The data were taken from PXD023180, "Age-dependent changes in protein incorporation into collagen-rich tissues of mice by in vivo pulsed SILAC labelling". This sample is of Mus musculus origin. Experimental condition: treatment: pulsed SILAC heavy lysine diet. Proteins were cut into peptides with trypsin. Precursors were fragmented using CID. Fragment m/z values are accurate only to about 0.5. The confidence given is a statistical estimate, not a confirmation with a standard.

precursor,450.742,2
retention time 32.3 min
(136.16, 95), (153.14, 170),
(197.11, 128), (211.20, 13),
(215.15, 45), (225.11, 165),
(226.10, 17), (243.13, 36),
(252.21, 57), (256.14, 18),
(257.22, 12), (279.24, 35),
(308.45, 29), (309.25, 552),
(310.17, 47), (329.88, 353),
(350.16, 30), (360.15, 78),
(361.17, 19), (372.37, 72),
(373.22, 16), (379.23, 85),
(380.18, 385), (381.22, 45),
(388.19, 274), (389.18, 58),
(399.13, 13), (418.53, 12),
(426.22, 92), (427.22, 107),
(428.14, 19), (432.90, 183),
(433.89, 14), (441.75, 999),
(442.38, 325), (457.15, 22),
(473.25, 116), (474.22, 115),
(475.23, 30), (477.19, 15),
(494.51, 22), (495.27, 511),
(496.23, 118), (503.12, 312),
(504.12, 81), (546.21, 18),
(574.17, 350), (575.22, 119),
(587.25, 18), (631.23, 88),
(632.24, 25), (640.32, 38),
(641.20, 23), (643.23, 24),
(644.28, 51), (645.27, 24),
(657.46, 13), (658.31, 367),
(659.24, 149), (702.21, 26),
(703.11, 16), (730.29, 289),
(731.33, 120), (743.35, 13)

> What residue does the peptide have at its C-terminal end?
Lysine, symbol K.

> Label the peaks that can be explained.
153.14 (y1); 252.21 (y2); 309.25 (y3); 380.18 (y4); 495.27 (y5); 658.31 (y6); 329.88 (y6++); 243.13 (b2); 640.32 (y6-H2O); 225.11 (b2-H2O); 388.19 (b3-H2O); 503.12 (b4-H2O); 574.17 (b5-H2O); 631.23 (b6-H2O); 730.29 (b7-H2O); 215.15 (a2); 441.75 (parent-H2O++); 136.16 (Imm-Y); 381.22 (y4 isotope); 496.23 (y5 isotope); 504.12 (b4-H2O isotope); 575.22 (b5-H2O isotope); 632.24 (b6-H2O isotope); 659.24 (y6 isotope); 731.33 (b7-H2O isotope)

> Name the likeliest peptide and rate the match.
ELYDAGVK(+6) (confidence 99%)